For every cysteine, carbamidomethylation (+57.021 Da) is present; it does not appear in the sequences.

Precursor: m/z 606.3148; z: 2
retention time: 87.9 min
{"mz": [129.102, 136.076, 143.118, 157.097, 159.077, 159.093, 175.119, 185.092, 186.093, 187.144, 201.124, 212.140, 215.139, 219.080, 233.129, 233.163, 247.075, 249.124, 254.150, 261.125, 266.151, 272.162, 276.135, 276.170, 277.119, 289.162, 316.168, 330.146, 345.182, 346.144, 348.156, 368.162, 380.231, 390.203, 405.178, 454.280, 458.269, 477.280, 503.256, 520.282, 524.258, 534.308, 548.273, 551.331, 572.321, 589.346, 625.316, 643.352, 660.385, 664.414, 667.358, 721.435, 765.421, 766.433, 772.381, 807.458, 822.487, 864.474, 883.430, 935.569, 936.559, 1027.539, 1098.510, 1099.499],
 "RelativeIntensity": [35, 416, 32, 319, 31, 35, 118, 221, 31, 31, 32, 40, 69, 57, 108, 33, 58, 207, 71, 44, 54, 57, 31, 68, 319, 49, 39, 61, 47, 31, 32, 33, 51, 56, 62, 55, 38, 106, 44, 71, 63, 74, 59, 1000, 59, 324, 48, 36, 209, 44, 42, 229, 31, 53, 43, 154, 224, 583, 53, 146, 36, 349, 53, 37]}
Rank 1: SPYGFAPAFVR
Match confidence: near certain, 99%
Other candidates: n/a
PTMs: none; Calculated monoisotopic mass: 1210.6135 Da; Precursor mass error: +1.3 ppm; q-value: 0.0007; Protein: Putative cuticle protein (BmorCPH19, C0H6H5); Location: 153-163; Species: Bombyx mori; Stretches of unproven order: S1-P2, P7-V10
Peak identities:
864.474	y8
136.076	immonium Y
1027.539	y9
589.346	y5
157.097	a2
185.092	b2
660.385	y6
807.458	y7
175.119	y1
233.129	internal PY-CO
405.178	b4
330.146	b3-H2O
572.321	y5-NH3
261.125	internal PY
316.168	internal FAP
643.352	y6-NH3
368.162	internal YGF
348.156	b3
186.093	b2 M+1
276.135	internal GFA

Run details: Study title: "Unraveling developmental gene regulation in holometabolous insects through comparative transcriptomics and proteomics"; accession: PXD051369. The origin of the sample is Bombyx mori. Conditions of this sample: material: whole animal; time: pupa, day 3 post-pupation; stage: pupa. Proteins were proteolysed with trypsin. Spectra were recorded on Orbitrap Exploris 480 using HCD fragmentation.